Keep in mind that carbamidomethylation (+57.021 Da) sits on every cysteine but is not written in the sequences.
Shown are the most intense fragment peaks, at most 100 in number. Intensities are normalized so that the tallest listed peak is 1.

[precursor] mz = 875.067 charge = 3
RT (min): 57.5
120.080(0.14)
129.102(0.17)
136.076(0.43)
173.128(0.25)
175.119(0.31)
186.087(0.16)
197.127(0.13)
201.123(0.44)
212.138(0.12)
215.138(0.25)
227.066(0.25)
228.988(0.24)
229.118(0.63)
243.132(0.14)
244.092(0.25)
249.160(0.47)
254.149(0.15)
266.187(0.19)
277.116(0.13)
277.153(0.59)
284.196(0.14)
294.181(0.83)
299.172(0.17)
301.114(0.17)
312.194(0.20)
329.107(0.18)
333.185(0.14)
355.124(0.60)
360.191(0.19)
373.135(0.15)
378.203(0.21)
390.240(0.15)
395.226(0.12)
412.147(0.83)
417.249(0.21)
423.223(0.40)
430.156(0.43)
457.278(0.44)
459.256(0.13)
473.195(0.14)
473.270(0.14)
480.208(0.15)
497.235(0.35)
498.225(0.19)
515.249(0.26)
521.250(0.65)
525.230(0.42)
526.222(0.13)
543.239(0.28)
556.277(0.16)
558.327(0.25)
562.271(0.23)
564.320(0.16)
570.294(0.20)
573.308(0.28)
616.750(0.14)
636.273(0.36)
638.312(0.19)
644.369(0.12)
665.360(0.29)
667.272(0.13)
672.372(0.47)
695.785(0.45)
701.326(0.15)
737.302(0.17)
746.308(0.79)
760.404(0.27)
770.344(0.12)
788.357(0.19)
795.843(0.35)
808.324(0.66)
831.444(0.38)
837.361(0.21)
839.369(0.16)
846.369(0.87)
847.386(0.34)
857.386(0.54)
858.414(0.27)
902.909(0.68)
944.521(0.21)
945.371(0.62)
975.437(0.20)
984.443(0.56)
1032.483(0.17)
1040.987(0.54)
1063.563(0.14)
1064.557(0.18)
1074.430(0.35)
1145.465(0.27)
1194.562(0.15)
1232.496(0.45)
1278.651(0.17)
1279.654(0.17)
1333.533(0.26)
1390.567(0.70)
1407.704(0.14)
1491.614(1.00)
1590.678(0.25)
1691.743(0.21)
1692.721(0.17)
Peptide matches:
1) EDQGILYLTVTGTSAEHGDDGMTGR (confident, 99%)
Modifications: none; Formula: C108H171N31O43S; Explained intensity: 62%; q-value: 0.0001; Neutral mass: 2622.179 Da; Order not fixed by the main ion series: E1-Q3, G18-D19, G21-M22, T23-G24
Peaks accounted for:
136.076	imm(Y)
173.128	int. TV-CO
175.119	y1
186.087	int. QG
197.127	int. LT-H2O
201.123	int. TV
215.138	int. LT
227.066	b2-H2O
244.092	int. DQ
249.160	int. LY-CO
277.153	int. LY
284.196	int. GIL
299.172	int. QGI
301.114	int. DQG
333.185	y3
355.124	b3-H2O
360.191	int. YLT-H2O
373.135	b3
378.203	int. YLT
390.240	int. ILY
412.147	b4-H2O
430.156	b4
473.195	y9++
515.249	a5
521.250	y5
525.230	b5-H2O
543.239	b5
616.750	y12++
636.273	y6
638.312	b6-H2O
667.272	y13++
695.785	y14++
737.302	y15-H2O++
746.308	y15++
795.843	y16++
808.324	y8
837.361	y17-H2O++
846.369	y17++
902.909	y18++
945.371	y9
975.437	y19-H2O++
984.443	y19++
1040.987	y20++
1074.430	y10
1145.465	y11
1232.496	y12
1333.533	y13
1390.567	y14
1491.614	y15
1590.678	y16
1691.743	y17

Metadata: Conditions of this sample: organism: Metallosphaera javensis; material: whole cells; treatment: none (host monoculture). Proteolysis: trypsin. Instrument: Orbitrap Exploris 480; fragmentation: HCD.